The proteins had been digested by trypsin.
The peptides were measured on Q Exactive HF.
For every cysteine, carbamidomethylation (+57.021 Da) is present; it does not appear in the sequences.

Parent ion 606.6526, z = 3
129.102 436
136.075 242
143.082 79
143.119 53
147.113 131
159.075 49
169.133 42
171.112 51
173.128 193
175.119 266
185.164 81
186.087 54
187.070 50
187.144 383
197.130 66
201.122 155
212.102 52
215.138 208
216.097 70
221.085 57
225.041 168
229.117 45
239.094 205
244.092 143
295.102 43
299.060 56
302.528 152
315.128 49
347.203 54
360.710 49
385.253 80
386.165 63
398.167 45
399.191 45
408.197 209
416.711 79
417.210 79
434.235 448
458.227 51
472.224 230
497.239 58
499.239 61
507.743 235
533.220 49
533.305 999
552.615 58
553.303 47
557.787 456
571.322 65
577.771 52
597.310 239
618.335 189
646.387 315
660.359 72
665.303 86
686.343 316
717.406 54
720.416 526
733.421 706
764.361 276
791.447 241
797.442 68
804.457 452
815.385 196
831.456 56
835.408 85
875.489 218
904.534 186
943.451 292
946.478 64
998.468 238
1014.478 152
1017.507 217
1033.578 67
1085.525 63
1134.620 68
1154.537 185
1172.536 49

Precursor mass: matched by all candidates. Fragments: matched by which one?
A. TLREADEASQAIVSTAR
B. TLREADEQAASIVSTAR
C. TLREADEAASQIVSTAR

B: TLREADEQAASIVSTAR. A count of matched b and y ions gives 11 for A, 19 for B and 11 for C.

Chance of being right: 0.99
Annotated peaks: 143.08 -> int. AA; 159.08 -> int. AS; 173.13 -> int. SI-CO; 175.12 -> y1; 187.07 -> int. AD; 187.14 -> a2; 197.13 -> b2-H2O; 201.12 -> int. SI; 215.14 -> b2; 347.20 -> y3; 399.19 -> b7-H2O++; 408.20 -> b7++; 417.21 -> y4-NH3; 434.24 -> y4; 472.22 -> b8++; 499.24 -> b9-NH3++; 507.74 -> b9++; 533.31 -> y5; 553.30 -> b5-H2O; 557.79 -> y11-H2O++; 571.32 -> b5; 577.77 -> b11-H2O++; 646.39 -> y6; 686.34 -> b6; 733.42 -> y7; 804.46 -> y8; 815.39 -> b7; 875.49 -> y9; 943.45 -> b8; 1014.48 -> b9; 1085.53 -> b10; 1154.54 -> b11-H2O; 1172.54 -> b11